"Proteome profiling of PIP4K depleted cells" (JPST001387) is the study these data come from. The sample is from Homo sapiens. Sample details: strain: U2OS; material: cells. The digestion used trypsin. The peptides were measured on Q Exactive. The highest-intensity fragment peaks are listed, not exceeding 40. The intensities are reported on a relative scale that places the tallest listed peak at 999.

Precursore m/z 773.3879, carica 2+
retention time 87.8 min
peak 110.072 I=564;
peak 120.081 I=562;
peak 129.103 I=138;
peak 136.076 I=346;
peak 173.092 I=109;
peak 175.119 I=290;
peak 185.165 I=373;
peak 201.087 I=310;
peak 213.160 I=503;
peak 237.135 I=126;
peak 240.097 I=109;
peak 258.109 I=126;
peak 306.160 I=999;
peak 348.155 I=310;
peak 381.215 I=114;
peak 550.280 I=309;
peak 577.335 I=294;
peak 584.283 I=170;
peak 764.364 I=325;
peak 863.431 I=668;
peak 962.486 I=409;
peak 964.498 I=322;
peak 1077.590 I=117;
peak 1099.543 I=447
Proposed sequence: EAFVHVVTLEDMR 0.99
Mods: none; Formula: C68H108N18O21S; Theoretical neutral mass: 1544.7657 Da; Cleavages seen: 8 of 12; Species: Homo sapiens; Neutral mass: 1544.761 Da
Annotated peaks: 110.072 imm(H), 120.081 imm(F), 173.092 a2+, 175.119 y1+, 201.087 b2+, 237.135 internal VH, 306.160 y2+, 348.155 b3+, 550.280 y9++, 584.283 b5+, 764.364 y6+, 863.431 y7+, 962.486 y8+, 1099.543 y9+